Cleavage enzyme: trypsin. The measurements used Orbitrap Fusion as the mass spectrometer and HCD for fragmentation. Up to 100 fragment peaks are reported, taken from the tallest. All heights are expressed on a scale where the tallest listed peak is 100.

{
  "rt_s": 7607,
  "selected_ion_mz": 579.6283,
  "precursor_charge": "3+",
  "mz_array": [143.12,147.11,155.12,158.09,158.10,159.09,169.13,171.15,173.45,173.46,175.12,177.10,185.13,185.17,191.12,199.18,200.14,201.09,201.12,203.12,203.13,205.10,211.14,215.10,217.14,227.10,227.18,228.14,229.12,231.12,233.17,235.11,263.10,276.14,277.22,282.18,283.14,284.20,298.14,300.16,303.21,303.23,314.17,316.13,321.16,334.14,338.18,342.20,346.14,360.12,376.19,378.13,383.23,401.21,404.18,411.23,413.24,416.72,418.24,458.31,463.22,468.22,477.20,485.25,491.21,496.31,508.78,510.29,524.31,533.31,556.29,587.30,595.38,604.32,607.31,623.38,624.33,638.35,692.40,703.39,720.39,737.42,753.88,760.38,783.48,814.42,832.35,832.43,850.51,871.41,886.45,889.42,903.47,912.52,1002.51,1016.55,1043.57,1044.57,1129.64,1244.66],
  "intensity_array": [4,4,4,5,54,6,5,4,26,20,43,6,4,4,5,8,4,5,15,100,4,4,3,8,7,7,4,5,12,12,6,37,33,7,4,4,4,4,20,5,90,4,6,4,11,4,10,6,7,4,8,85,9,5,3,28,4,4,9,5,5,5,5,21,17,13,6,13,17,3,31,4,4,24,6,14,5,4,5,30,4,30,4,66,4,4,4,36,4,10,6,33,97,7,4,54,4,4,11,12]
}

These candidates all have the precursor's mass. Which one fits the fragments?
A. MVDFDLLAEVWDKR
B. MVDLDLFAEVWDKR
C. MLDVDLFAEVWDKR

Answer: A

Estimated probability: 99%
Ions assigned:
175.12  y1
303.21  y2
418.24  y3
604.32  y4
703.39  y5
832.43  y6
416.72  y6++
903.47  y7
1016.55  y8
508.78  y8++
1129.64  y9
1244.66  y10
753.88  y12++
231.12  b2
346.14  b3
158.09  y1-NH3
401.21  y3-NH3
587.30  y4-NH3
814.42  y6-H2O
886.45  y7-NH3
203.12  a2
300.16  AEV internal
314.17  LAE internal
342.20  DLL internal
376.19  FDL internal
378.13  DFD internal
413.24  DLLA internal
477.20  VDFD internal
491.21  DFDL internal
159.09  W immonium
Apparently also in the isolation window: LPEALVNIEGFAFYR (3+), giving b2 211.14, y2 338.18, b4 411.23, y3 485.25, b5 524.31, y4 556.29, b6 623.38, b7 737.42, y6 760.38, b8 850.51, y7 889.42, y8 1002.51